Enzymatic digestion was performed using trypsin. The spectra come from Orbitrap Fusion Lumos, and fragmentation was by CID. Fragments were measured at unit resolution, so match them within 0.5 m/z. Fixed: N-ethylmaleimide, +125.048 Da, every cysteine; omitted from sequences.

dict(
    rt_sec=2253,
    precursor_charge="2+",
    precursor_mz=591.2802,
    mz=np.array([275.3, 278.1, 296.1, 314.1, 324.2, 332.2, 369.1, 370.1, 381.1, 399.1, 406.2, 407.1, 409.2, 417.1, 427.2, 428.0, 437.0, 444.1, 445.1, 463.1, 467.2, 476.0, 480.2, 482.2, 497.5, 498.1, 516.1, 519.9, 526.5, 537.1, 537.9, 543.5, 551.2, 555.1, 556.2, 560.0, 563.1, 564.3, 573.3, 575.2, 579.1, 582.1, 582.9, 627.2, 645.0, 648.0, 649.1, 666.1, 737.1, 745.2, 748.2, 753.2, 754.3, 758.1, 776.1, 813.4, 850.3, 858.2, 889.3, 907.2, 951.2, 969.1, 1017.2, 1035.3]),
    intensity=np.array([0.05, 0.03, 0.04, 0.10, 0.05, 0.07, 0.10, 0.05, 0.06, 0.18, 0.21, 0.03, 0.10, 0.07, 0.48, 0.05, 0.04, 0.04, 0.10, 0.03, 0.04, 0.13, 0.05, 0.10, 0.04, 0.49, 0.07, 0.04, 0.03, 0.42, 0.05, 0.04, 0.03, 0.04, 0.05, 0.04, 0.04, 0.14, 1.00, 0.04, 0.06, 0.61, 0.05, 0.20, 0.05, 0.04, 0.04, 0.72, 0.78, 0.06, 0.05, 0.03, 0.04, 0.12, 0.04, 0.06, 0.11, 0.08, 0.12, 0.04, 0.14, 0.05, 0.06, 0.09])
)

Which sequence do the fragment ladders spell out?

From precursor m/z 591.2802 and charge 2+, the neutral mass comes to 1180.546 Da.

y ladder, starting at 19.018 for water plus a proton, read from the C-terminus:
y 406.2: +387.2 = an unresolved gap
y 537.1: +130.9 = M
y 666.1: +129.0 = E
y 737.1: +71.0 = A
y 850.3: +113.2 = L/I
y 951.2: +100.9 = T
Delta mass, final y ion to intact peptide (MH+): 230.4 = possibly D + D, or E + T, or M + V

b series from the N-terminal end, starting value H+ (1.007):
b 332.2: +331.2 = an unresolved gap
b 445.1: +112.9 = L/I
b 516.1: +71.0 = A
b 776.1: +260.0 = possibly E + M, or F + L/I, or L/I + M(+15.99), or P + Y
b 907.2: +131.1 = M
b 1035.3: +128.1 = K/Q
From the last b ion up to MH+ less water: 128.2 = K/Q

Reading, N- to C-terminus: (230.4 Da)TLAEMM(K/Q)(K/Q) (unresolved stretches are given as masses). Leu and Ile weigh the same, so both are written L.

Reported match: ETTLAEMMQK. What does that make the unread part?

230.4 Da is ET, whose residues add up to 230.090.
The peptide's calculated mass is 1180.547 Da.

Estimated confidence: 0.99
Marked peaks: 406.2 y3, 537.1 y4, 666.1 y5, 737.1 y6, 369.1 y6^2, 850.3 y7, 951.2 y8, 332.2 b3, 445.1 b4, 516.1 b5, 776.1 b7, 907.2 b8, 1035.3 b9, 649.1 y5-NH3, 314.1 b3-H2O, 427.2 b4-H2O, 498.1 b5-H2O, 627.2 b6-H2O, 758.1 b7-H2O, 889.3 b8-H2O, 417.1 a4, 582.1 p-H2O^2, 407.1 y3+i, 428.0 b4-H2O+i, 537.9 y4+i